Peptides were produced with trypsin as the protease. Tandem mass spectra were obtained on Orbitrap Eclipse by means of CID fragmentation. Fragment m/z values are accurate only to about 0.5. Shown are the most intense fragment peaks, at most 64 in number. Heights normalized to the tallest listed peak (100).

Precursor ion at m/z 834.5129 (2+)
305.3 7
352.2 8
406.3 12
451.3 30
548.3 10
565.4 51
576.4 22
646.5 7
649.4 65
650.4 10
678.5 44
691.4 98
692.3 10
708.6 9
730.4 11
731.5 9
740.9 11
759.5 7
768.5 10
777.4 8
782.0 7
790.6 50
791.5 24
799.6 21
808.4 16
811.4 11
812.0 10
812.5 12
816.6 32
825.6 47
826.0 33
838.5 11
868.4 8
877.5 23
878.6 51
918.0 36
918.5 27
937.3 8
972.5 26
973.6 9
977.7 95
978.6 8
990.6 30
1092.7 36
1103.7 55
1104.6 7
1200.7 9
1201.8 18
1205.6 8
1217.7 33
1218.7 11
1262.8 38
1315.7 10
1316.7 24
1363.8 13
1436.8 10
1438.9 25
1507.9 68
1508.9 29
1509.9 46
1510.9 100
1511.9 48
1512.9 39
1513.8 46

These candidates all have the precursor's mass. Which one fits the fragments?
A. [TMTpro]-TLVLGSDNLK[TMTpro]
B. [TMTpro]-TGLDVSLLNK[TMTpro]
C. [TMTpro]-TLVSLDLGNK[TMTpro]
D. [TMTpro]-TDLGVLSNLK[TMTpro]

It is B, [TMTpro]-TGLDVSLLNK[TMTpro].

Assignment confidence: 99%
Identified fragments:
b1: 406.3
y1: 451.3
a3 or y2-NH3: 548.3
y2: 565.4
b3: 576.4
y3: 678.5
b4: 691.4
b4 isotope: 692.3
b5: 790.6
precursor-H2O^2+: 825.6
b6: 877.5
y5: 878.6
b7-H2O: 972.5
b7-H2O isotope: 973.6
y6: 977.7
y6 isotope: 978.6
b7: 990.6
y7: 1092.7
b8: 1103.7
b8 isotope: 1104.6
b9-NH3: 1200.7
y8: 1205.6
b9: 1217.7
b9 isotope: 1218.7
y9: 1262.8